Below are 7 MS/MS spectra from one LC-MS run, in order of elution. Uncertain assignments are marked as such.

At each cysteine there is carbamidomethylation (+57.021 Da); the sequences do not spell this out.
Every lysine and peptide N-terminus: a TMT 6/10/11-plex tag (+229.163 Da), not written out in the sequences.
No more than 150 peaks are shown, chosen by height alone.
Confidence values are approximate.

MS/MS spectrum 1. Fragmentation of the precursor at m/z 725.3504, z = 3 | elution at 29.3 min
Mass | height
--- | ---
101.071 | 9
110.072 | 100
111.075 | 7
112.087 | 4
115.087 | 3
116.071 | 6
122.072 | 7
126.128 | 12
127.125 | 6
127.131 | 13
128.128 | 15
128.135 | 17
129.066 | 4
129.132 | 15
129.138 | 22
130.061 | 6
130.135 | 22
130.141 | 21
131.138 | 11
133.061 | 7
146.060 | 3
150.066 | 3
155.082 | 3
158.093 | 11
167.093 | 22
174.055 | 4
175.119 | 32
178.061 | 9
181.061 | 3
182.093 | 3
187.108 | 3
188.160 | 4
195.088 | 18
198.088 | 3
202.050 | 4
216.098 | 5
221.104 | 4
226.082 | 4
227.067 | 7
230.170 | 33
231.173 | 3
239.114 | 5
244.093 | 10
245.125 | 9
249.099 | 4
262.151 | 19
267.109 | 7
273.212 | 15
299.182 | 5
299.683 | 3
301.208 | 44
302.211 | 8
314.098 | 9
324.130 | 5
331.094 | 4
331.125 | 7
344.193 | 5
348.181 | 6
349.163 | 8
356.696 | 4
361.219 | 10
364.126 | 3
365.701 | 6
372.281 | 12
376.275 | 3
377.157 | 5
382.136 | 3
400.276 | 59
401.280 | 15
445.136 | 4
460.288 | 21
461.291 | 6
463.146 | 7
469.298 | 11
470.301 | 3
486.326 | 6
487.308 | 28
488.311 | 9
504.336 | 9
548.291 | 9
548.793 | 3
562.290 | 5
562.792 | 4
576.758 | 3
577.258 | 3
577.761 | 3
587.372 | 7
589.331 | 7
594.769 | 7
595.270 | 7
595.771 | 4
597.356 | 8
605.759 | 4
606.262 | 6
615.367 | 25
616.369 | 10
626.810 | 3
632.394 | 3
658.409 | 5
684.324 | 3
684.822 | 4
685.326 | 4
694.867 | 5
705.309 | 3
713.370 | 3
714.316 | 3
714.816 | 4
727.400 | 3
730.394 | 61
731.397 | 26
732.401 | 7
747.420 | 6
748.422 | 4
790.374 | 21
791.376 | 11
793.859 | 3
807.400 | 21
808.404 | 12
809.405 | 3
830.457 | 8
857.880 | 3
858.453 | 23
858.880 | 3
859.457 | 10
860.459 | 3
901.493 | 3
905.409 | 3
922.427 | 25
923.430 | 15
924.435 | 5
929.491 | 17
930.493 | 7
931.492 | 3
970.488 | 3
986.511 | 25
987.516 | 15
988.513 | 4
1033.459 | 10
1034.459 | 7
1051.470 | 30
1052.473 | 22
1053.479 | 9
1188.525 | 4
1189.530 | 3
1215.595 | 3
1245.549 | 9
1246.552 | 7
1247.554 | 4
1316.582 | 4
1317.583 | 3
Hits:
1) AVSQDQAGHEDW[Dioxidation]EVVSR, probability 90%
Elemental formula: C88[13C]4H141N26[15N]O34 | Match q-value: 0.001
Assignments: 101.071 imm(Q); 110.072 imm(H); 111.075 imm(H) iso1; 112.087 imm(R-NH3); 126.128 tag reporter; 127.125 tag reporter; 127.131 tag reporter; 128.128 tag reporter; 128.135 tag reporter; 129.066 internal AG; 129.132 tag reporter; 129.138 tag reporter; 130.135 tag reporter; 130.141 tag reporter; 131.138 tag reporter; 158.093 y1-NH3; 167.093 internal GH-CO; 175.119 y1; 187.108 internal VS; 195.088 internal GH; 198.088 internal SQ-H2O; 216.098 internal SQ; 230.170 whole tag; 231.173 whole tag iso1; 239.114 internal HE-CO; 244.093 internal QD; 245.125 y2-NH3; 249.099 internal HE-H2O; 262.151 y2; 267.109 internal HE; 273.212 a1; 301.208 b1; 302.211 b1 iso1; 324.130 internal GHE; 331.125 internal SQD; 344.193 y3-NH3; 361.219 y3; 364.126 internal HED-H2O; 372.281 a2; 382.136 internal HED; 400.276 b2; 401.280 b2 iso1; 445.136 internal EDW[Dioxidation]-H2O; 460.288 y4; 461.291 y4 iso1; 463.146 internal EDW[Dioxidation]; 469.298 b3-H2O; 470.301 b3-H2O iso1; 487.308 b3; 488.311 b3 iso1; 562.290 b9(2+); 562.792 b9(2+) iso1; 587.372 a4; 589.331 y5; 594.769 y9(2+); 595.270 y9(2+) iso1; 595.771 y9(2+) iso2; 597.356 b4-H2O; 615.367 b4; 616.369 b4 iso1; 626.810 b10(2+); 684.324 b11(2+); 684.822 b11(2+) iso1; 685.326 b11(2+) iso2; 713.370 b5-NH3; 714.316 y12-NH3(2+); 714.816 y12-NH3(2+) iso1; 730.394 b5; 731.397 b5 iso1; 732.401 b5 iso2; 790.374 y6-NH3; 791.376 y6-NH3 iso1; 807.400 y6; 808.404 y6 iso1; 809.405 y6 iso2; 830.457 a6; 857.880 b13(2+); 858.453 b6; 859.457 b6 iso1; 860.459 b6 iso2; 901.493 a7; 905.409 y7-NH3; 922.427 y7; 923.430 y7 iso1; 924.435 y7 iso2; 929.491 b7; 930.493 b7 iso1; 931.492 b7 iso2; 986.511 b8; 987.516 b8 iso1; 988.513 b8 iso2; 1033.459 y8-H2O; 1034.459 y8-H2O iso1; 1051.470 y8; 1052.473 y8 iso1; 1053.479 y8 iso2; 1188.525 y9; 1189.530 y9 iso1; 1245.549 y10; 1246.552 y10 iso1; 1247.554 y10 iso2; 1316.582 y11; 1317.583 y11 iso1

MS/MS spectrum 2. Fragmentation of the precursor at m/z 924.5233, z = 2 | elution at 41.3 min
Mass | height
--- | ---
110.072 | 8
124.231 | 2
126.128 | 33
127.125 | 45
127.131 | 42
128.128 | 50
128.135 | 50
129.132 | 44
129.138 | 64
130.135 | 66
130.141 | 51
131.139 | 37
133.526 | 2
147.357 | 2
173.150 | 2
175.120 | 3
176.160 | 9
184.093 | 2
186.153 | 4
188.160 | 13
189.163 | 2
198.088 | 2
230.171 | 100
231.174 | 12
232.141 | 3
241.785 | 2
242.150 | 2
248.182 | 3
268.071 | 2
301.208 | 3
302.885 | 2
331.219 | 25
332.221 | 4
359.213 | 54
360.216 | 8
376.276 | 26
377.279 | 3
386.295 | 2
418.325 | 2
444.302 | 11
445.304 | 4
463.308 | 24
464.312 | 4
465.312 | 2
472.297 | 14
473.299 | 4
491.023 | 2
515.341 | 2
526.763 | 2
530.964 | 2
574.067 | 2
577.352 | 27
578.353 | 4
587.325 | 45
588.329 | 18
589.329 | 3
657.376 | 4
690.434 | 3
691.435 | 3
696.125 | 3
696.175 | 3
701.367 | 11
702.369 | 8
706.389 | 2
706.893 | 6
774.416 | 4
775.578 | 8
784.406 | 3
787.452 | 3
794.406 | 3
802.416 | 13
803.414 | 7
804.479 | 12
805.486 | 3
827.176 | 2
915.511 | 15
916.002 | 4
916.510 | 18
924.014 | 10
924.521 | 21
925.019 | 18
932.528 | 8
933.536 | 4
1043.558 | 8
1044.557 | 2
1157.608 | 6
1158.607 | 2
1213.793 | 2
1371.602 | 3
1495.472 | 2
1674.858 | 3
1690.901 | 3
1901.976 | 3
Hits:
1) EIDNTLQNINSK with an M+1 precursor, probability 99%
Elemental formula: C73[13C]8H137N19[15N]2O27 | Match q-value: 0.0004
Assignments: 126.128 tag reporter; 127.125 tag reporter; 127.131 tag reporter; 128.128 tag reporter; 128.135 tag reporter; 129.132 tag reporter; 129.138 tag reporter; 130.135 tag reporter; 130.141 tag reporter; 131.139 tag reporter; 230.171 whole tag; 231.174 whole tag iso1; 242.150 internal LQ; 331.219 a1; 332.221 a1 iso1; 359.213 b1; 360.216 b1 iso1; 376.276 y1; 377.279 y1 iso1; 444.302 a2; 445.304 a2 iso1; 463.308 y2; 464.312 y2 iso1; 465.312 y2 iso2; 472.297 b2; 473.299 b2 iso1; 577.352 y3; 578.353 y3 iso1; 587.325 b3; 588.329 b3 iso1; 589.329 b3 iso2; 690.434 y4; 691.435 y4 iso1; 701.367 b4; 702.369 b4 iso1; 774.416 a5; 784.406 b5-H2O; 787.452 y5-NH3; 802.416 b5; 803.414 b5 iso1; 804.479 y5; 805.486 y5 iso1; 924.014 p(2+); 924.521 p(2+) iso1; 925.019 p(2+) iso2; 1043.558 b7; 1044.557 b7 iso1; 1157.608 b8; 1158.607 b8 iso1

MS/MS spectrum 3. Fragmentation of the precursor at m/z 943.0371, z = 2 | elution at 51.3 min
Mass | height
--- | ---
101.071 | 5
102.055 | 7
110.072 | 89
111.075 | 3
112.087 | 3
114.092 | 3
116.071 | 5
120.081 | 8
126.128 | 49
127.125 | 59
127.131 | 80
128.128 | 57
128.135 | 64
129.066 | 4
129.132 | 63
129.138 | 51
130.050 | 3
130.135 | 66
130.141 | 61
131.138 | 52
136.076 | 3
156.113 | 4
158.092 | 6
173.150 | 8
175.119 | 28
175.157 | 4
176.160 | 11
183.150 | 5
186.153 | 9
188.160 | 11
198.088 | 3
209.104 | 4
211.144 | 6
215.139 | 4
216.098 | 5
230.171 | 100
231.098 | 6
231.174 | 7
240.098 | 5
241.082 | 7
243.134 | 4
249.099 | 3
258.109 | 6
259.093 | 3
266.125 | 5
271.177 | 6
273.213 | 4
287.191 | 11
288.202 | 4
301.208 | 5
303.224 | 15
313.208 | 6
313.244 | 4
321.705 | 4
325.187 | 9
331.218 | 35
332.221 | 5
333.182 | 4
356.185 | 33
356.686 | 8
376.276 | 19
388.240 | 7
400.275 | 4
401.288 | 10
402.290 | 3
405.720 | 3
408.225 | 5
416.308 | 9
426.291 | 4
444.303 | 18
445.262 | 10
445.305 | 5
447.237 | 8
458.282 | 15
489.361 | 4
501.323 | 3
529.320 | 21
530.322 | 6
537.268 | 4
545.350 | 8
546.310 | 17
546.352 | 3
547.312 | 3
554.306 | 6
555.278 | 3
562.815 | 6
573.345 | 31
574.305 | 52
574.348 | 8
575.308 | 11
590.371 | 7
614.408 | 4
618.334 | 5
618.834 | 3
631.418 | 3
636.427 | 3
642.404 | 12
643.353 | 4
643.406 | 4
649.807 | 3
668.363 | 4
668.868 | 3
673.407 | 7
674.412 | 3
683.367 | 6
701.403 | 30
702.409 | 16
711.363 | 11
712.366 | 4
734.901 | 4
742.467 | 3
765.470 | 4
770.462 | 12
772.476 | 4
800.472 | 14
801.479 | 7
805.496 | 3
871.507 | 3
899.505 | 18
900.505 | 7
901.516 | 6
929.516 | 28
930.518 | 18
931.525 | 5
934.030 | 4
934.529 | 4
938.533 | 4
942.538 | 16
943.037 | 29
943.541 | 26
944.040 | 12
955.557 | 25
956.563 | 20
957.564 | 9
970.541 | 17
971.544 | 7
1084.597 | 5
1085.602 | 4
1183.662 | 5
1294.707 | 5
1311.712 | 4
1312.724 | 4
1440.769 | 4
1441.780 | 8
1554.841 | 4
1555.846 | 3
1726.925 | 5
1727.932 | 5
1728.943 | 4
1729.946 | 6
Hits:
1) TLEQVEPLNTEILR with an M+1 precursor, probability 99%
Elemental formula: C80[13C]4H143N20[15N]O27 | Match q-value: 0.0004
Assignments: 101.071 imm(Q); 102.055 imm(E); 112.087 imm(R-NH3); 126.128 tag reporter; 127.125 tag reporter; 127.131 tag reporter; 128.128 tag reporter; 128.135 tag reporter; 129.132 tag reporter; 129.138 tag reporter; 130.135 tag reporter; 130.141 tag reporter; 131.138 tag reporter; 158.092 y1-NH3; 175.119 y1; 230.171 whole tag; 231.174 whole tag iso1; 271.177 y2-NH3; 288.202 y2; 303.224 a1; 325.187 internal PLN; 331.218 b1; 332.221 b1 iso1; 401.288 y3; 402.290 y3 iso1; 416.308 a2; 426.291 b2-H2O; 444.303 b2; 445.305 b2 iso1; 545.350 a3; 546.352 a3 iso1; 555.278 internal PLNTE; 573.345 b3; 574.348 b3 iso1; 668.363 internal PLNTEI; 673.407 a4; 674.412 a4 iso1; 701.403 b4; 702.409 b4 iso1; 772.476 a5; 800.472 b5; 801.479 b5 iso1; 901.516 a6; 929.516 b6; 930.518 b6 iso1; 931.525 b6 iso2; 934.030 p-NH3(2+); 934.529 p-NH3(2+) iso1; 938.533 y8-NH3; 942.538 p(2+); 943.037 p(2+) iso1; 943.541 p(2+) iso2; 944.040 p(2+) iso3; 955.557 y8; 956.563 y8 iso1; 957.564 y8 iso2; 1084.597 y9; 1085.602 y9 iso1; 1183.662 y10; 1294.707 y11-NH3; 1440.769 y12; 1441.780 y12 iso1

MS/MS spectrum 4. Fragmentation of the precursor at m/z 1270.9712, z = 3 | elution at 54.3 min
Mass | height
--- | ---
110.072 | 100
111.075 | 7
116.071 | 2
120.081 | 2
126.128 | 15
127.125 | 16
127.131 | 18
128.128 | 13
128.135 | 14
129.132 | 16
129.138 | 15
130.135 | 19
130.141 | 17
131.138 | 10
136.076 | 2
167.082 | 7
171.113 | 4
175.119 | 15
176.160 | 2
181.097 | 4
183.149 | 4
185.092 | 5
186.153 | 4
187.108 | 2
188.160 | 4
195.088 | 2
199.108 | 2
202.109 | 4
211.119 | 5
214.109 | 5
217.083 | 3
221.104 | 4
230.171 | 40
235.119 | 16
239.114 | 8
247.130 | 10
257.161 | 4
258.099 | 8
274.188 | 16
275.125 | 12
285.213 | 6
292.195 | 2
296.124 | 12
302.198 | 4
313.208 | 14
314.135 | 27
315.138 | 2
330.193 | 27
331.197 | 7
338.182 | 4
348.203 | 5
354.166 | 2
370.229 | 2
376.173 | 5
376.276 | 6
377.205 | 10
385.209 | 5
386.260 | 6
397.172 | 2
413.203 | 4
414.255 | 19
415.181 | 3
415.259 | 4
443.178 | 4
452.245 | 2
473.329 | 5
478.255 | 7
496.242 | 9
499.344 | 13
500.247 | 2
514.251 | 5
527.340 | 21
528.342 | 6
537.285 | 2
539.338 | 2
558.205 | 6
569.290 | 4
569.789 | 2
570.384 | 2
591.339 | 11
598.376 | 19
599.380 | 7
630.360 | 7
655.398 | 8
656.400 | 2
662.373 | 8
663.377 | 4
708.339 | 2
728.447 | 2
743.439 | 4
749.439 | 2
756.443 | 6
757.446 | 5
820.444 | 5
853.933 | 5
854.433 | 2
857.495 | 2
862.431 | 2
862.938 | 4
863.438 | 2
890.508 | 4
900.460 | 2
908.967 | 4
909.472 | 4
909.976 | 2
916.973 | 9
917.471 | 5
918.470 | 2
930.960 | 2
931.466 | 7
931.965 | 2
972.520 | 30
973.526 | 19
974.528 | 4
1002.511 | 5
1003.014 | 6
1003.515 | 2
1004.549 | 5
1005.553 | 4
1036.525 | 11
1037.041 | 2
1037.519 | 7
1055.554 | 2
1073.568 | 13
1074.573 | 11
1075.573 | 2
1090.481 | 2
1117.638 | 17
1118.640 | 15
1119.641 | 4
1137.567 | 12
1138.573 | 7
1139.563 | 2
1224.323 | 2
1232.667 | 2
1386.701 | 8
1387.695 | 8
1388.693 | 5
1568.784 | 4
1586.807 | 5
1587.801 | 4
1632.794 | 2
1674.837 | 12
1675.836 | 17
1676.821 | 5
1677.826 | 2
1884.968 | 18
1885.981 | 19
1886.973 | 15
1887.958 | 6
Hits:
1) M[Oxidation]TIAGTTDTPTDVTHHPIPSEEDINFILNEVR with an M+2 precursor, probability 99%
Elemental formula: C162[13C]4H263N42[15N]O57S | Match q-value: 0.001
Assignments: 110.072 imm(H); 111.075 imm(H) iso1; 120.081 imm(F); 126.128 tag reporter; 127.125 tag reporter; 127.131 tag reporter; 128.128 tag reporter; 128.135 tag reporter; 129.132 tag reporter; 129.138 tag reporter; 130.135 tag reporter; 130.141 tag reporter; 131.138 tag reporter; 175.119 y1; 230.171 whole tag; 257.161 y2-NH3; 274.188 y2; 296.124 internal DTP-H2O; 314.135 internal DTP; 315.138 internal DTP iso1; 338.182 internal VTH; 348.203 internal HPI; 376.173 internal THH; 377.205 b1; 413.203 internal PTDV; 414.255 b2-CH4SO; 415.181 internal TDTP; 415.259 b2-CH4SO iso1; 443.178 internal PSEE; 478.255 b2; 500.247 y4-NH3; 514.251 internal PTDVT; 527.340 b3-CH4SO; 528.342 b3-CH4SO iso1; 558.205 internal PSEED; 591.339 b3; 598.376 b4-CH4SO; 599.380 b4-CH4SO iso1; 630.360 y5; 655.398 b5-CH4SO; 656.400 b5-CH4SO iso1; 662.373 b4; 663.377 b4 iso1; 743.439 y6; 756.443 b6-CH4SO; 757.446 b6-CH4SO iso1; 820.444 b6; 857.495 b7-CH4SO; 890.508 y7; 972.520 b8-CH4SO; 973.526 b8-CH4SO iso1; 974.528 b8-CH4SO iso2; 1002.511 y17-H2O(2+); 1003.014 y17-H2O(2+) iso1; 1003.515 y17-H2O(2+) iso2; 1004.549 y8; 1005.553 y8 iso1; 1036.525 b8; 1073.568 b9-CH4SO; 1074.573 b9-CH4SO iso1; 1075.573 b9-CH4SO iso2; 1117.638 y9; 1118.640 y9 iso1; 1119.641 y9 iso2; 1137.567 b9; 1138.573 b9 iso1; 1232.667 y10; 1386.701 b12-CH4SO; 1387.695 b12-CH4SO iso1; 1388.693 b12-CH4SO iso2; 1586.807 b14-CH4SO; 1587.801 b14-CH4SO iso1; 1632.794 b14-H2O; 1674.837 y14; 1675.836 y14 iso1; 1884.968 y16; 1885.981 y16 iso1; 1886.973 y16 iso2

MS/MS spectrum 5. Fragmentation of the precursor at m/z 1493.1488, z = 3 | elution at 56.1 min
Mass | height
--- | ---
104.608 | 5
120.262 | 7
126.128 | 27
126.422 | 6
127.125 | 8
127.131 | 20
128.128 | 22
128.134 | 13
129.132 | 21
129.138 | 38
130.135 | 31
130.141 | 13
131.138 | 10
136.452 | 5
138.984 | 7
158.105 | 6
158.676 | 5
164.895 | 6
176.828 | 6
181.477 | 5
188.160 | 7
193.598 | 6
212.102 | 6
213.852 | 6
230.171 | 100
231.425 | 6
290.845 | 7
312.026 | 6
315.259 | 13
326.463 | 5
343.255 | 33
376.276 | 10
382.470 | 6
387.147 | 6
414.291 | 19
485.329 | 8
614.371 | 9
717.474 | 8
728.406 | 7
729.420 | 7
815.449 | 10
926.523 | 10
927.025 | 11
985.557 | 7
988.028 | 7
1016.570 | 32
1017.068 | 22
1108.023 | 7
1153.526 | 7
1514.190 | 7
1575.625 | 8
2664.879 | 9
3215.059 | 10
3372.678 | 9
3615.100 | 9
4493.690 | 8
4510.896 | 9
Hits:
1) IAAENSIGMGPFVETPNALVIRDPITVPERPEDLEVK with an M+2 precursor, probability 80%
2) IAAENSIGMGPFVETPN[Deamidated]ALVIRDPITVPERPEDLEVK with an M+1 precursor, probability 10%
The extra dalton could be deamidation or an isotope peak.
Assignments (top candidate): 126.128 tag reporter; 127.125 tag reporter; 127.131 tag reporter; 128.128 tag reporter; 128.134 tag reporter; 129.132 tag reporter; 129.138 tag reporter; 130.135 tag reporter; 130.141 tag reporter; 131.138 tag reporter; 230.171 whole tag; 315.259 a1; 343.255 b1; 376.276 y1; 414.291 b2; 485.329 b3; 614.371 b4; 717.474 y4; 815.449 b6; 985.557 b8

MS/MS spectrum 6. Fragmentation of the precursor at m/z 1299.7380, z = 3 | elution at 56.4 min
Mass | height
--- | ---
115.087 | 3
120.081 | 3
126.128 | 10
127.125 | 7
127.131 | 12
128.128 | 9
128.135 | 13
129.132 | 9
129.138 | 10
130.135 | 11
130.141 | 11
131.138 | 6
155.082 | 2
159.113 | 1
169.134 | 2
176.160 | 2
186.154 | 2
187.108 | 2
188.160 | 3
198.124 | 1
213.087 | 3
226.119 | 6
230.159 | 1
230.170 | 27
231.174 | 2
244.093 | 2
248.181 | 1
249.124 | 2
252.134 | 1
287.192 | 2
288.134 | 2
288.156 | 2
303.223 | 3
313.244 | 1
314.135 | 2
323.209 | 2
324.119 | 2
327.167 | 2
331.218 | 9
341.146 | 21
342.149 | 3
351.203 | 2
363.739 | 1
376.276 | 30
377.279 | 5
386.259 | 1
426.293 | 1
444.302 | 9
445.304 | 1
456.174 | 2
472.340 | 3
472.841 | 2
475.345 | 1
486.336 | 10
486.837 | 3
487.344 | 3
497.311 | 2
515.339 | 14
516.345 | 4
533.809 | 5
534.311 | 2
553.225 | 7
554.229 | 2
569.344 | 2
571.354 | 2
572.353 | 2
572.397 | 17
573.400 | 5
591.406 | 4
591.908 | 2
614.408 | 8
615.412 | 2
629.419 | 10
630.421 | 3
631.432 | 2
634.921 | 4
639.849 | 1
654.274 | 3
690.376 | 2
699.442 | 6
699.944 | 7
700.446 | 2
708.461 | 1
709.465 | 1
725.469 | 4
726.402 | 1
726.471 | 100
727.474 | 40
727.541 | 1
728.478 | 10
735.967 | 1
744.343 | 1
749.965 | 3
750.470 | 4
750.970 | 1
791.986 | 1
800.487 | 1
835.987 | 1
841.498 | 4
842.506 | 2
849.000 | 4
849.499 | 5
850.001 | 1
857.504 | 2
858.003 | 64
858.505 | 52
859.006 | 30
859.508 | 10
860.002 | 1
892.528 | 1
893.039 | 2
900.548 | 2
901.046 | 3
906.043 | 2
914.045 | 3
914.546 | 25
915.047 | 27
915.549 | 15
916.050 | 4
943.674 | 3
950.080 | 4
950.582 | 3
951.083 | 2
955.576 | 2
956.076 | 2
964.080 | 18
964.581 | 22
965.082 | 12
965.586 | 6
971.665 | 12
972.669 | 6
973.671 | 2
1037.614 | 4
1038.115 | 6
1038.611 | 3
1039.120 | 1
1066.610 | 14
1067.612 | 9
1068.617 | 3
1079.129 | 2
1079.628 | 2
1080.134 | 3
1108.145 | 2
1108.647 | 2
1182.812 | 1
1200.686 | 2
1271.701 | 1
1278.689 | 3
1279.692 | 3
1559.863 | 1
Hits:
1) TLAVKPLSETTDLVFTGVSVTPDPQDPGPVK with an M+1 precursor, probability 99%
Elemental formula: C168[13C]12H294N37[15N]3O54 | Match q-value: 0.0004
Assignments: 120.081 imm(F); 126.128 tag reporter; 127.125 tag reporter; 127.131 tag reporter; 128.128 tag reporter; 128.135 tag reporter; 129.132 tag reporter; 129.138 tag reporter; 130.135 tag reporter; 130.141 tag reporter; 131.138 tag reporter; 155.082 internal PG; 159.113 internal VS-CO; 187.108 internal VS; 198.124 internal PQ-CO; 213.087 internal PD; 226.119 internal PQ; 230.170 whole tag; 231.174 whole tag iso1; 244.093 internal QD; 249.124 internal FT; 252.134 internal PGP; 288.156 internal SVT; 303.223 a1; 314.135 internal TPD; 331.218 b1; 341.146 internal DPQ; 342.149 internal DPQ iso1; 351.203 internal PGPV; 363.739 y5(2+); 376.276 y1; 377.279 y1 iso1; 426.293 b2-H2O; 444.302 b2; 445.304 b2 iso1; 456.174 internal DPQD; 475.345 y2; 486.336 b5(2+); 486.837 b5(2+) iso1; 487.344 b5(2+) iso2; 515.339 b3; 516.345 b3 iso1; 533.809 y8(2+); 534.311 y8(2+) iso1; 553.225 internal PDPQD; 554.229 internal PDPQD iso1; 572.397 y3; 573.400 y3 iso1; 591.406 b7(2+); 591.908 b7(2+) iso1; 614.408 b4; 615.412 b4 iso1; 629.419 y4; 630.421 y4 iso1; 634.921 b8(2+); 639.849 y10(2+); 690.376 y11(2+); 699.442 b9(2+); 699.944 b9(2+) iso1; 700.446 b9(2+) iso2; 726.471 y5; 727.474 y5 iso1; 728.478 y5 iso2; 749.965 b10(2+); 750.470 b10(2+) iso1; 750.970 b10(2+) iso2; 800.487 b11(2+); 841.498 y6; 842.506 y6 iso1; 849.000 b12-H2O(2+); 849.499 b12-H2O(2+) iso1; 850.001 b12-H2O(2+) iso2; 858.003 b12(2+); 858.505 b12(2+) iso1; 859.006 b12(2+) iso2; 859.508 b12(2+) iso3; 914.546 b13(2+); 915.047 b13(2+) iso1; 915.549 b13(2+) iso2; 916.050 b13(2+) iso3; 943.674 a5; 964.080 b14(2+); 964.581 b14(2+) iso1; 965.082 b14(2+) iso2; 965.586 b14(2+) iso3; 971.665 b5; 972.669 b5 iso1; 973.671 b5 iso2; 1037.614 b15(2+); 1038.115 b15(2+) iso1; 1038.611 b15(2+) iso2; 1039.120 b15(2+) iso3; 1066.610 y8; 1067.612 y8 iso1; 1068.617 y8 iso2; 1079.129 b16-H2O(2+); 1079.628 b16-H2O(2+) iso1; 1080.134 b16-H2O(2+) iso2; 1108.145 b17-NH3(2+); 1108.647 b17-NH3(2+) iso1; 1200.686 b19-H2O(2+); 1278.689 y10; 1279.692 y10 iso1

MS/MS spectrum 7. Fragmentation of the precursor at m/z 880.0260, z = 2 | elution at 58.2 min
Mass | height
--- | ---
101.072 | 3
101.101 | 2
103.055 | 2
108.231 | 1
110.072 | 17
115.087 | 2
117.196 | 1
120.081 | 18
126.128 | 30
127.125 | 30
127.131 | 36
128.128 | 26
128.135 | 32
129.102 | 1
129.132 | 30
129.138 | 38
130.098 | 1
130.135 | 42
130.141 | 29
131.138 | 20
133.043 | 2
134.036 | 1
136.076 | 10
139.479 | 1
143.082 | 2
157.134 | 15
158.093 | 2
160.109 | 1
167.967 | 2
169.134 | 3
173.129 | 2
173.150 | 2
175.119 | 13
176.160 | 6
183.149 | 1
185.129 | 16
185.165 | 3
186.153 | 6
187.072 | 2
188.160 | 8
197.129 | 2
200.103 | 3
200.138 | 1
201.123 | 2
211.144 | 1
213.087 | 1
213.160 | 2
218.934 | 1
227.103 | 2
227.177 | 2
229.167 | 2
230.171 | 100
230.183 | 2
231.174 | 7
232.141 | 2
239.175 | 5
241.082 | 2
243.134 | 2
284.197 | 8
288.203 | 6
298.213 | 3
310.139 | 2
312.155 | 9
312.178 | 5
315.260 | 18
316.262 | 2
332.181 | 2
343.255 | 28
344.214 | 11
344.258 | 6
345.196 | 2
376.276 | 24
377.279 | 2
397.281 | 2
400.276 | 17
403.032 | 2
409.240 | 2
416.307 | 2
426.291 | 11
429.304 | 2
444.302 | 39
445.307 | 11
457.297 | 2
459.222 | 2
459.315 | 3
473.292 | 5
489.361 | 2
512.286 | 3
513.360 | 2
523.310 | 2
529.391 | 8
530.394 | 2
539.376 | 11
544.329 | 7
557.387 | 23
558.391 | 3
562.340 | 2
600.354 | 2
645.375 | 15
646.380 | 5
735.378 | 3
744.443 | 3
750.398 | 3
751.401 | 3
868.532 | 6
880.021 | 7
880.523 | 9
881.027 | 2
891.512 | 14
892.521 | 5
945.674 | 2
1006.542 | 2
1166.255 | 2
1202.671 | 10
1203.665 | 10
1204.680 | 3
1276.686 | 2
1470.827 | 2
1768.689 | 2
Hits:
1) ITLPVDFVTAD[Dehydrated]K, probability 90%
Elemental formula: C77[13C]8H137N15[15N]2O22 | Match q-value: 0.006
Assignments: 120.081 imm(F); 126.128 tag reporter; 127.125 tag reporter; 127.131 tag reporter; 128.128 tag reporter; 128.135 tag reporter; 129.132 tag reporter; 129.138 tag reporter; 130.135 tag reporter; 130.141 tag reporter; 131.138 tag reporter; 230.171 whole tag; 231.174 whole tag iso1; 312.155 internal PVD; 315.260 a1; 316.262 a1 iso1; 343.255 b1; 344.258 b1 iso1; 376.276 y1; 377.279 y1 iso1; 416.307 a2; 426.291 b2-H2O; 444.302 b2; 445.307 b2 iso1; 459.222 internal PVDF; 473.292 y2; 529.391 a3; 530.394 a3 iso1; 539.376 b3-H2O; 544.329 y3; 557.387 b3; 558.391 b3 iso1; 645.375 y4; 646.380 y4 iso1; 744.443 y5; 868.532 b6; 880.021 p(2+); 880.523 p(2+) iso1; 881.027 p(2+) iso2; 891.512 y6; 892.521 y6 iso1; 1006.542 y7; 1202.671 y9; 1203.665 y9 iso1

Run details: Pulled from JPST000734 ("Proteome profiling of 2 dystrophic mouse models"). Source species: Mus musculus. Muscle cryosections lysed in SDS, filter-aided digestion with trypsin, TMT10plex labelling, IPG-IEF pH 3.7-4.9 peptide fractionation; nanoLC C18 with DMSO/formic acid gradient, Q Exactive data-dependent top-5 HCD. Sample details: strain: C57BL/6 background; material: tibialis anterior muscle; health: mixed: healthy and Duchenne muscular dystrophy models; time: 80 weeks of age; multiplexed genotypes: wild type, mdx, mdx52 (3 mice each); fraction: IEF fraction 32. Cleaved with trypsin. The fragmentation method was HCD, and the measurements were made on Q Exactive.